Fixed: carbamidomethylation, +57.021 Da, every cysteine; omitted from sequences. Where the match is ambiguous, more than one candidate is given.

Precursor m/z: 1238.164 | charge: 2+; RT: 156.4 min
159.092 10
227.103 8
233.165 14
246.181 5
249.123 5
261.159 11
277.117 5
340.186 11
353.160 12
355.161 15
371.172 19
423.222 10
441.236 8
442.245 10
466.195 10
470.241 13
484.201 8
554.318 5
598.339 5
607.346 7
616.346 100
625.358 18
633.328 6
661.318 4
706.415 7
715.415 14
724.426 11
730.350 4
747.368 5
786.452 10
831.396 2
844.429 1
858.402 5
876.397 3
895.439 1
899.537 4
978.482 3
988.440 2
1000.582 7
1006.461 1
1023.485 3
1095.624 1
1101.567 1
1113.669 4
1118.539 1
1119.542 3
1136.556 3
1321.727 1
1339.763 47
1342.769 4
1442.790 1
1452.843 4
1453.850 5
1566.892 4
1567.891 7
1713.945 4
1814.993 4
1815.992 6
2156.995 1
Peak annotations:
159.092: Imm-W
227.103: int. PE
233.165: a2
246.181: y2
249.123: int. TF
261.159: b2
277.117: int. FE
340.186: int. IPE
353.160: int. PSW-18
371.172: int. PSW
441.236: int. PELT
470.241: int. VPSW
554.318: int. PELTL
598.339: y5-18
616.346: y5
625.358: int. PELTLA
633.328: a6
661.318: b6
715.415: y6
786.452: y7
899.537: y8
1000.582: y9
1006.461: b9-17
1023.485: b9
1113.669: y10
1118.539: b10-18
1119.542: b10-17
1136.556: b10
1339.763: y12
1452.843: y13
1453.850: y13 iso1
1566.892: y14
1567.891: y14 iso1
1713.945: y15
1814.993: y16
1815.992: y16 iso1
Proposed sequence: LFEN(deam)GVTFNIPELTLAVPSWVK
Confidence in the match: 95%
Runners-up: none found
PTMs: deamidation on N4
Chemical formula: C118H179N25O33
Theoretical neutral mass: 2474.3097 Da
Intensity explained: 78%
Protein match: Apolipoprotein B-100 (apoba, A0A1S3SQ44)
Organism: Salmo salar

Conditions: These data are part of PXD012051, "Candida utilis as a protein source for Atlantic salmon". The analysed material came from Salmo salar. The proteins were cleaved with trypsin. The instrument was Q Exactive.